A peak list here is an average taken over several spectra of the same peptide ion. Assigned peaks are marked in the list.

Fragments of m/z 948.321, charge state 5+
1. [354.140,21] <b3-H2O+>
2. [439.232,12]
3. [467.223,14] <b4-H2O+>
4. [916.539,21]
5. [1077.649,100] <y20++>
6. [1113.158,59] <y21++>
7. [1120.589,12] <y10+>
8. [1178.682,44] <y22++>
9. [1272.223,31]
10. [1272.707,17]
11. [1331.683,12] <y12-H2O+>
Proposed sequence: EQNISILSYLANHFNAPVIAWMAPIIAIIAITKSFLGHYLGAR [60%]

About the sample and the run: The material is from Escherichia coli. Fragmented using HCD.